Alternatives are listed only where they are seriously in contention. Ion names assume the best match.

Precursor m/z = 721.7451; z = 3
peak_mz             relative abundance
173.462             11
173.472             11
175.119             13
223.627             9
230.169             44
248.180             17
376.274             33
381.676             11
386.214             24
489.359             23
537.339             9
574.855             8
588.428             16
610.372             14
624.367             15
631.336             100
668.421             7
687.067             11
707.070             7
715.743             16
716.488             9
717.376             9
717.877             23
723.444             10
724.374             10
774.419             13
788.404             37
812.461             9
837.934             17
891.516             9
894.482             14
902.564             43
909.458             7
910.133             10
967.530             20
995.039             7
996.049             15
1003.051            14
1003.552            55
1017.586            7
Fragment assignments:
- 376.274: y1
- 489.359: y2
- 588.428: y3
- 716.488: y4
- 902.564: y5
- 1017.586: y6
- 723.444: y8(2+)
- 631.336: b7(2+)
- 724.374: b8(2+)
- 788.404: b9(2+)
- 837.934: b10(2+)
- 894.482: b11(2+)
- 715.743: p-H2O(3+)
- 230.169: intact tag
Rank 1: [TMT6plex]-TEEEK[TMT6plex]ADWQVLK[TMT6plex]
Confidence: very strong, 99%
Modified residues: a TMT 6/10/11-plex tag on the N-terminus, a TMT 6/10/11-plex tag on K5 and a TMT 6/10/11-plex tag on K12
Share of listed intensity explained: 51%
Bond coverage: 7 of 11
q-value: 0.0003
Source protein: Protein transport protein SEC31 (CTHT_0002660, G0RZE3)
Position in protein: 441-452
Species: Chaetomium thermophilum

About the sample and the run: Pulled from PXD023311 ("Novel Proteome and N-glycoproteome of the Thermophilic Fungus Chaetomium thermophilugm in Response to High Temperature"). The origin of the sample is Thermochaetoides thermophila. Conditions of this sample: strain: CGMCC 3.17990; material: mycelium; medium: CCM medium; time: 3 days growth; temperature: 30, 50 and 55 °C mixed in one TMT set; fraction: 12. Protein cleavage by trypsin. How were the spectra acquired? On Q Exactive Plus, using HCD.